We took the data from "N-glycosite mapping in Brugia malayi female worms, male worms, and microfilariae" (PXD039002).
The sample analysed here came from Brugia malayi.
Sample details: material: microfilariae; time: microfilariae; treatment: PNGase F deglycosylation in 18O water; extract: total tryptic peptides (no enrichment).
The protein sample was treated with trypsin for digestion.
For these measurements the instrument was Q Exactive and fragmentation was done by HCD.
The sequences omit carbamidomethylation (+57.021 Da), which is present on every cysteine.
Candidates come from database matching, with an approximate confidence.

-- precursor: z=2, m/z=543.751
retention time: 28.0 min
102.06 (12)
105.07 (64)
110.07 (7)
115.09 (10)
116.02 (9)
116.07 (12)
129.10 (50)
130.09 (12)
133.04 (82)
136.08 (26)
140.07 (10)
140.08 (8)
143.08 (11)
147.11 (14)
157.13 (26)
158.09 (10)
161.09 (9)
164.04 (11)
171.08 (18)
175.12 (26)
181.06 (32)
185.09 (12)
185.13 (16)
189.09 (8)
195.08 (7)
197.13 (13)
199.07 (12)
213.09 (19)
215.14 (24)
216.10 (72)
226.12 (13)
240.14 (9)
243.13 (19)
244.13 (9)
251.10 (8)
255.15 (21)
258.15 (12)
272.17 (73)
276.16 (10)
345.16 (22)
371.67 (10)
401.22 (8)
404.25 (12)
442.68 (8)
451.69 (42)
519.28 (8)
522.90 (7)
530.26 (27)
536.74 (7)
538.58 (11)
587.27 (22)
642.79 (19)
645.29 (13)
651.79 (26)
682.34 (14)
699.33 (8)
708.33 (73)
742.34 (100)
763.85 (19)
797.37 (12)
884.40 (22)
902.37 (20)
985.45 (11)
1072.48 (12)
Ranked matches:
1. LACPDEEPR (0.90)
Mods: only the fixed ones
Elemental formula: C44H71N13O17S
From protein: Fibronectin type III domain containing protein (Bm4801, A0A4E9F3V9)
Protein's organism: Brugia malayi
Precursor neutral mass: 1085.487 Da
Order taken from the database: L1-A2
Annotated peaks: 102.06 = imm. E; 133.04 = imm. C(cam); 157.13 = a2; 158.09 = y1-NH3; 175.12 = y1; 185.13 = b2; 255.15 = y2-NH3; 272.17 = y2; 345.16 = b3; 371.67 = y6(2+); 401.22 = y3; 442.68 = y7-H2O(2+); 451.69 = y7(2+); 530.26 = y4; 645.29 = y5; 742.34 = y6; 902.37 = y7